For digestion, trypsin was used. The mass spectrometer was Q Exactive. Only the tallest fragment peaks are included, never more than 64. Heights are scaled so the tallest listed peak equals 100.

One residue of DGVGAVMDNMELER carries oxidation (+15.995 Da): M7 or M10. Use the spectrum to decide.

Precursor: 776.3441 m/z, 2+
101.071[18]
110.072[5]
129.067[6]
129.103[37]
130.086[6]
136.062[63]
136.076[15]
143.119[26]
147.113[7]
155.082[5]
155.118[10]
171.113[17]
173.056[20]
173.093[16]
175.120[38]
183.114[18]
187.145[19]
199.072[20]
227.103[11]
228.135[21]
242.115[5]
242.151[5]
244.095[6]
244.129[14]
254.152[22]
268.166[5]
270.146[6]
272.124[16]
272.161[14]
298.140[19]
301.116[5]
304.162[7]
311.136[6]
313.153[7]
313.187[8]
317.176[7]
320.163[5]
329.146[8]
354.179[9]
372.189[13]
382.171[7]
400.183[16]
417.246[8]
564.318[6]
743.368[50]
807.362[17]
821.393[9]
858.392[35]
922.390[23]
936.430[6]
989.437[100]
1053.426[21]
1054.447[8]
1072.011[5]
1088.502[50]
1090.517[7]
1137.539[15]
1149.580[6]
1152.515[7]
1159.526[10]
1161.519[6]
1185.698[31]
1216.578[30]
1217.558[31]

site: M10 | peptide: DGVGAVMDNM[+15.9949]ELER. Ion evidence (y6 at 807.362 and y7 at 922.390) fits M10, not M7.

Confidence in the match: 99%
Annotation: {"b2": 173.06, "y1": 175.12, "a3": 244.13, "b3": 272.12, "y2": 304.16, "b4-H2O": 311.14, "b4": 329.15, "a5": 372.19, "b5-H2O": 382.17, "b5": 400.18, "y3": 417.25, "y6-CH4SO": 743.37, "y6": 807.36, "y7-CH4SO": 858.39, "y7": 922.39, "y8-CH4SO": 989.44, "y8": 1053.43, "y9-CH4SO": 1088.50, "y9": 1152.52}